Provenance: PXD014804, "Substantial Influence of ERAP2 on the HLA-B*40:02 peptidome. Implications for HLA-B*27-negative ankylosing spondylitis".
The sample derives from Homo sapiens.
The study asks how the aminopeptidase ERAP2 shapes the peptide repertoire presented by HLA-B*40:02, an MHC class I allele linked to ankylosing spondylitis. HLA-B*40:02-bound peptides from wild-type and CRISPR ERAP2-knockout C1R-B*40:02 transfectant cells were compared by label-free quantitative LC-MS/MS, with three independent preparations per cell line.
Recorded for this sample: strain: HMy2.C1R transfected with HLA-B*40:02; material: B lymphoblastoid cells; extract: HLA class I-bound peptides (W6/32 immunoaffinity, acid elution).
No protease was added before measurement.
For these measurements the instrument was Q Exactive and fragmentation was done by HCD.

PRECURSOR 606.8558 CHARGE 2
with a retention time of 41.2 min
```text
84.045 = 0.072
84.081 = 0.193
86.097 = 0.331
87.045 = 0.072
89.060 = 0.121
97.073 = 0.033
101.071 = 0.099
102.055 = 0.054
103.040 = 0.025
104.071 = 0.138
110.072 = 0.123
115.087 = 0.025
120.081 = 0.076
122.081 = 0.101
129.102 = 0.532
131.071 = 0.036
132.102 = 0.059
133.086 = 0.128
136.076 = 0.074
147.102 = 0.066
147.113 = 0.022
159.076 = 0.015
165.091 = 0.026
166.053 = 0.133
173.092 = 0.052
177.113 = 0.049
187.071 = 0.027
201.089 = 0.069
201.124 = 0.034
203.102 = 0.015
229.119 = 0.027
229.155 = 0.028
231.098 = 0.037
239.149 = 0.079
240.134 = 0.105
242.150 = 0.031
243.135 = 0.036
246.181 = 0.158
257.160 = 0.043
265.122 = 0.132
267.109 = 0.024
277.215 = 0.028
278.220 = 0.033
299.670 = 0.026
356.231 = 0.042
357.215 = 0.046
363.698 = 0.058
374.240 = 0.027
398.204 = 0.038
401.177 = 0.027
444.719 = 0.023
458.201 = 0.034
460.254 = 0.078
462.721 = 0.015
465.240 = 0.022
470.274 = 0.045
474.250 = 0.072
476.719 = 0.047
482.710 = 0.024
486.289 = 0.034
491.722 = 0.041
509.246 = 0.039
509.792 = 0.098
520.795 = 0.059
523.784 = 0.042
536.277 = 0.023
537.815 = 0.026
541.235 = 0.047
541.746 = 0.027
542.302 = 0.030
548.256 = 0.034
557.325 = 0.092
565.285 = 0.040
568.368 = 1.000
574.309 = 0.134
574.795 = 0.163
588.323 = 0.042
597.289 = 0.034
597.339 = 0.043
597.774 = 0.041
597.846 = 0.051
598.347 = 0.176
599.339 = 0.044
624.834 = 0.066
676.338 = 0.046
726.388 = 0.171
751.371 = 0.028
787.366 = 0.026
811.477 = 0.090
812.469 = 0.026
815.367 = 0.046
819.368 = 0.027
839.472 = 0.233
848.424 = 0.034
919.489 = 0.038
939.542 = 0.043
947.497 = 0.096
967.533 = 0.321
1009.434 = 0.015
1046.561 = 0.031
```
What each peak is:
ion	m/z
y2	246.181
y3	374.240
b4	470.274
b5++	299.670
b6	726.388
b6++	363.698
b7	839.472
b8	967.533
y2-NH3	229.155
y3-H2O	356.231
y3-NH3	357.215
a7	811.477
a8	939.542
precursor-H2O++	597.846
precursor-NH3++	598.347
Imm-E-H2O	84.045
Imm-K-NH3	84.081
Imm-L/I	86.097
Imm-Q	101.071
Imm-E	102.055
Candidate: RELAQQIQKV
Chance of being right: 98%
Mods: none; Chemical formula: C52H93N17O16; Precursor error: -1.3 ppm; Explained intensity: 29%; Cleavages seen: 5 of 9; Precursor neutral mass: 1211.697 Da